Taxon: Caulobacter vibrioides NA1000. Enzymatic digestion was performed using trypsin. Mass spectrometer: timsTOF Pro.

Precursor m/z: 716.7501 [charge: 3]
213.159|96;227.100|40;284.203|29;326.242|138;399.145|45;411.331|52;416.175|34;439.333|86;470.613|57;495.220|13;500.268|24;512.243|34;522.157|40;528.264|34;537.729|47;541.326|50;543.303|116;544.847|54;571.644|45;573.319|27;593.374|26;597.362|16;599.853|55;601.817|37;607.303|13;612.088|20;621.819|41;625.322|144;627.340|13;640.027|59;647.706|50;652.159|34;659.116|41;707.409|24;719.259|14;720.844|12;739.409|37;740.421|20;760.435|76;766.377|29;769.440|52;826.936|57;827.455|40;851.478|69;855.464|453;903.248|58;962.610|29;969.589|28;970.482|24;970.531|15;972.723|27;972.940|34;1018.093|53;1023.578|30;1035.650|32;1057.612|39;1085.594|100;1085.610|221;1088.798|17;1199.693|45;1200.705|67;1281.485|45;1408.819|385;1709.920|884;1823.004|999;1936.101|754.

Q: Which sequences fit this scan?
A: IVLIGDEPLLPYQRPPLSK
Confidence: 0.99

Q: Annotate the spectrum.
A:
213.16 → b2
326.24 → b3
411.33 → a4
439.33 → b4
541.33 → y5
543.30 → y9^2
593.37 → b6-18
599.85 → y10^2
740.42 → b7
760.44 → y13-18^2
769.44 → y13^2
855.46 → y15^2
970.53 → y8-18
1018.09 → y18^2
1085.61 → y9
1408.82 → y12
1709.92 → y15
1823.00 → y16
1936.10 → y17

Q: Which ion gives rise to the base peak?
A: It is y16 at m/z 1823.004: the last 16 residues (IGDEPLLPYQRPPLSK), charge 1+.